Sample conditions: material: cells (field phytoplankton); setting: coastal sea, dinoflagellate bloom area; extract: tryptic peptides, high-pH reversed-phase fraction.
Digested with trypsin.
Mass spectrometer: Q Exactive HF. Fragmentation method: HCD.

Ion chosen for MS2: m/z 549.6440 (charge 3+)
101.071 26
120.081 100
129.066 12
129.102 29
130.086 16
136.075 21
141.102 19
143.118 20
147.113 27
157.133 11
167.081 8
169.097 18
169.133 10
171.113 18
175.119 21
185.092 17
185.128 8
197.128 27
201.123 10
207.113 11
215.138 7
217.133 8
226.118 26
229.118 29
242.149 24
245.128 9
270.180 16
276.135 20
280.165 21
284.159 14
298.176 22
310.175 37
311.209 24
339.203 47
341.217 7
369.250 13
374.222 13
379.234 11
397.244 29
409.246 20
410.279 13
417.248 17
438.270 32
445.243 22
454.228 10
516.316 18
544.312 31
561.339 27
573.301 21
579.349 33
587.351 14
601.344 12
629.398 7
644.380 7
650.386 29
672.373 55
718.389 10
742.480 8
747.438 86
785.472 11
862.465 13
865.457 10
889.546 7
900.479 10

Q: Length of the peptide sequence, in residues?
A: 15 residues in total.

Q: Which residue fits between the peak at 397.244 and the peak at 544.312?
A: A difference of 147.068 is observed; it matches phenylalanine (F), residue mass 147.068.

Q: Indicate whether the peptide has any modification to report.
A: No.

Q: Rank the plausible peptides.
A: VPSLFQIDPAGLVYK (prob. 99%)

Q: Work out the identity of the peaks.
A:
  101.07 Imm-Q
  120.08 Imm-F
  129.07 int. AG
  129.10 y1-H2O
  130.09 y1-NH3
  136.08 Imm-Y
  141.10 int. PA-CO
  143.12 int. GL-CO
  147.11 y1
  167.08 int. PS-H2O
  169.10 int. PA
  169.13 a2
  171.11 int. GL
  185.09 int. PS
  197.13 b2
  201.12 int. SL
  226.12 int. PAG
  229.12 int. ID
  242.15 int. QI
  270.18 int. GLV
  276.14 int. FQ
  280.17 int. PSL-H2O
  284.16 b3
  298.18 int. PSL
  310.18 y2
  339.20 int. PAGL
  341.22 int. AGLV
  369.25 a4
  374.22 y7++
  379.23 b4-H2O
  397.24 b4
  409.25 y3
  438.27 int. PAGLV
  445.24 int. PSLF
  454.23 int. QIDP
  516.32 a5
  544.31 b5
  573.30 int. PSLFQ
  579.35 y5
  644.38 a6
  650.39 y6
  672.37 b6
  747.44 y7
  862.47 y8
  900.48 b8

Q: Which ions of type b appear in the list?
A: b2, b3, b4, b5, b6 and b8.

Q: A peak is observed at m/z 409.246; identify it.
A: The annotation at m/z 409.246 is y3, which stands for the last 3 residues (VYK), charge 1+.

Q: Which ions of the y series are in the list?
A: y1, y2, y3, y5, y6, y7 and y8.

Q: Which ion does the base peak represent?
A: At m/z 120.081: Imm-F, corresponding to the immonium ion of phenylalanine.